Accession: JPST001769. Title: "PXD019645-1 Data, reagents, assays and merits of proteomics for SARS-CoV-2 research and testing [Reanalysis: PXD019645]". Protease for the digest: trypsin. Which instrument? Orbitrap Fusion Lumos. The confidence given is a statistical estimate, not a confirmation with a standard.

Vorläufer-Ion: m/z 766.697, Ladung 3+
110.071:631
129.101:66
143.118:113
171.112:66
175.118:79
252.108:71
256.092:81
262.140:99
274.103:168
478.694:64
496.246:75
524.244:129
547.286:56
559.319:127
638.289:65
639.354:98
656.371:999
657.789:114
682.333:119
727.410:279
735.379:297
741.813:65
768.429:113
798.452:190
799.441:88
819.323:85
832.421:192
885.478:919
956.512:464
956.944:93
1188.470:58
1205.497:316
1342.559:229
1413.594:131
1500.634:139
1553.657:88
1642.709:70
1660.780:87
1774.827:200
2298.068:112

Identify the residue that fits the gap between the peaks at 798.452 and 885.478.
Difference 87.026, in line with serine (S) (residue mass 87.032).

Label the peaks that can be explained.
110.07 imm(H); 175.12 y1; 252.11 internal HN; 256.09 b3-H2O; 274.10 b3; 524.24 b5; 547.29 y11(2+); 559.32 y5; 638.29 b6; 656.37 y6; 727.41 y7; 741.81 b14-H2O(2+); 798.45 y8; 885.48 y9; 956.51 y10; 1188.47 b11-NH3; 1205.50 b11; 1342.56 b12; 1413.59 b13; 1500.63 b14; 1553.66 b15-H2O; 1642.71 b16; 1660.78 y16; 1774.83 y17; 2298.07 precursor

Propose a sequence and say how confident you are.
ADSIHNTYSTDHASAAPPSVTR
ID confidence: 99%

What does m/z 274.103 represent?
The peak at m/z 274.103 comes from b3, that is, the first 3 residues (ADS), charge 1+.